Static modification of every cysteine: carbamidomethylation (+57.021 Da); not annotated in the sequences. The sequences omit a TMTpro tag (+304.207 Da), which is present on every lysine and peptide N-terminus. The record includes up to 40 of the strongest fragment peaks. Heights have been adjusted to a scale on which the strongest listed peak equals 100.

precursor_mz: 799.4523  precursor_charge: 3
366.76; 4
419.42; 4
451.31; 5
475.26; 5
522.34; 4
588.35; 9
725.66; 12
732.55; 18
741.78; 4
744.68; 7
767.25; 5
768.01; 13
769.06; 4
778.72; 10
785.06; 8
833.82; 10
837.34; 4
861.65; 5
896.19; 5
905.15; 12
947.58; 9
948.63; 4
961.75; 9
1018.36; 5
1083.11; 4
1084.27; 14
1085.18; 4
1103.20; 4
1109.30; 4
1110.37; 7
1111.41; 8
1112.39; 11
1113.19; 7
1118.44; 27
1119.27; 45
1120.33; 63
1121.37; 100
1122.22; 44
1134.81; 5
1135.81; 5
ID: GLLSQGSPLSWEETKR
Est. probability: 0.99
Modifications: only the fixed ones
Monoisotopic mass: 2395.3357 Da
Precursor error: -0.2 ppm
Observed mass: 2395.335 Da
Residues the ladder does not order: Q5-S7, P8-E12, E13-R16
What each peak is: y4 = 837.34, y4^2 = 419.42, y9^2 = 725.66, y12^2 = 861.65, y13^2 = 905.15, y14^2 = 961.75, y15^2 = 1018.36, b2 = 475.26, b3 = 588.35, b7 = 947.58

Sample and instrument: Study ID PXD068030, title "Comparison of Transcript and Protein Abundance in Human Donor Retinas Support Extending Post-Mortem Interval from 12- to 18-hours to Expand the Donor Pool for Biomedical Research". Biological source: Homo sapiens. Experimental condition: material: retina (macular punch inferior to fovea); mixed in multiplex: post-mortem interval 12 h and 18 h, 7 donors; fraction: high pH fraction 32% acetonitrile. Enzyme used for proteolysis: trypsin. For these measurements the instrument was Orbitrap Eclipse and fragmentation was done by CID. Expect fragment mass errors of up to 0.5 m/z.